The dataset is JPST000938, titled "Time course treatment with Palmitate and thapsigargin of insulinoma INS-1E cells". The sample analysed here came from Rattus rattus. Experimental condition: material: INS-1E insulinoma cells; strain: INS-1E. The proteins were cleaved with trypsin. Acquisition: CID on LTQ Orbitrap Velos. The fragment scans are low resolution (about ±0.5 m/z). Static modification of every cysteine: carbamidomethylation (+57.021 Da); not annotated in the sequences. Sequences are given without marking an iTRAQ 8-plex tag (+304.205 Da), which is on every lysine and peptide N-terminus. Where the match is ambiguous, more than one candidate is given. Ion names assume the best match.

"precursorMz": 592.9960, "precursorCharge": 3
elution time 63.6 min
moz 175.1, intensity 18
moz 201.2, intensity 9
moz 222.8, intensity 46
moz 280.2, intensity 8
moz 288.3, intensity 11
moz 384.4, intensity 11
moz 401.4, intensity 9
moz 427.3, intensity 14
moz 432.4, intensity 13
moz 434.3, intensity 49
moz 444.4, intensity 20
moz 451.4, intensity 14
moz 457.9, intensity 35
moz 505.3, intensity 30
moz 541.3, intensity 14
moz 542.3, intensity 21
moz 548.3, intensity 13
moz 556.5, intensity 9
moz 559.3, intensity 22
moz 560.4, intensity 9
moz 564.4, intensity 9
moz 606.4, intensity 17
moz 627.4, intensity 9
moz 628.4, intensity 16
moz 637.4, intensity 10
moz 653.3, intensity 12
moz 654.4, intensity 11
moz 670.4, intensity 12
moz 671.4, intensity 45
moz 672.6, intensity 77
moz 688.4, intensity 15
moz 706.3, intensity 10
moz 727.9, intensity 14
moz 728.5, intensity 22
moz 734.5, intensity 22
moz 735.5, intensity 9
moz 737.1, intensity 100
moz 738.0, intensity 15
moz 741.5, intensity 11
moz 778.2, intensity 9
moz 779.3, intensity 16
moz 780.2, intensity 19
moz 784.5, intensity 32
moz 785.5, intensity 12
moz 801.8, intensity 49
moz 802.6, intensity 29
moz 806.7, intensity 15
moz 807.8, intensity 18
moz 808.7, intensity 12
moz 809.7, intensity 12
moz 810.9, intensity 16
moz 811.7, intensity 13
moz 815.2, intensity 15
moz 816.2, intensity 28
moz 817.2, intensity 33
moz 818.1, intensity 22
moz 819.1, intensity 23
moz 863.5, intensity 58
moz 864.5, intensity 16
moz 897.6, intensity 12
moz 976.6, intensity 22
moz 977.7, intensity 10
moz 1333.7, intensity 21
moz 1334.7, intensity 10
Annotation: y1 +R 175.1, y3 +LR 444.4, y3^2+ 222.8, y4 +D 559.3, y4^2+ 280.2, y5 +E 688.4, y6^2+ +I 401.4, y7^2+ +L 457.9, y11^2+ 672.6, b1 +E 434.3, b2 +A 505.3, b3 +T 606.4, b4 +Q 734.5, b5 +E 863.5, b6 +L 976.6, b9 +IED 1333.7, b11^2+ +LR 801.8, y3-17 427.3, y4-17 542.3, y5-18 670.4, y5-17 671.4, y7-17 897.6, y4 iso1 560.4, b4 iso1 735.5, b5 iso1 864.5, b6 iso1 977.7, b9 iso1 1334.7
Likeliest peptide: EATQELIEDLRR
Match probability: 0.99
Next best: nothing close
Modified residues: only the fixed ones
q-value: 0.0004
Protein: Rab11 family-interacting protein 4 (Rab11fip4, D3ZHE5)
Residues: 495-506
Observed mass: 1775.966 Da
Stretches of unproven order: L10-R11